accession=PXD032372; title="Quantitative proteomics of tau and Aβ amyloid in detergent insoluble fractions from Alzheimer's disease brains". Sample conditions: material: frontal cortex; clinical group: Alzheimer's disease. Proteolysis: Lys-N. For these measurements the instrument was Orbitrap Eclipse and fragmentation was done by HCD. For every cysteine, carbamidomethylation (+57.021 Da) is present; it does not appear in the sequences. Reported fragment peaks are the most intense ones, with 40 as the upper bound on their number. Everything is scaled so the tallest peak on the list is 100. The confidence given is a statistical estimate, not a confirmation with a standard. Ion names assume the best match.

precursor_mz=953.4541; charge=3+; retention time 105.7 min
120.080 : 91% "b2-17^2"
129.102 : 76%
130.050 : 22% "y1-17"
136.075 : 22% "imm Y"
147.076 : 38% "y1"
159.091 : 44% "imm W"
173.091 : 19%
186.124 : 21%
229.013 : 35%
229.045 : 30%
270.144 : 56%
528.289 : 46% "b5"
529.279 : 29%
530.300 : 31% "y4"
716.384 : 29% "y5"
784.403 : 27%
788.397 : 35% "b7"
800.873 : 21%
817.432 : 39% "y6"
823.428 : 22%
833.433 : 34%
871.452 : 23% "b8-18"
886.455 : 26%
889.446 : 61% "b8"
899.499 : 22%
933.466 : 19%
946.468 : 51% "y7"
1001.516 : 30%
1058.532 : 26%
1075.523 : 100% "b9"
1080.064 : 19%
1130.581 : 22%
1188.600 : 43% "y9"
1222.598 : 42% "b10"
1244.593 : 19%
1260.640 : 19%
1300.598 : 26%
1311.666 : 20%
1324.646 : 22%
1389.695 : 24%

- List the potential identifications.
    RVASNPYTWFTM[Oxidation]EALEETWRNLQ (0.99)

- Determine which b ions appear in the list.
  b5, b7, b8, b9 and b10.

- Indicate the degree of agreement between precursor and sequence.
  The m/z should be 953.4571 in theory, so the error is -3.1 ppm.

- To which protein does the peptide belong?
  Spectrin alpha chain, non-erythrocytic 1 (SPTAN1, Q13813), residues 2161 to 2183.

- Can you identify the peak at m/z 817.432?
  m/z 817.432 is identified as y6, representing the last 6 residues (TWRNLQ), charge 1+.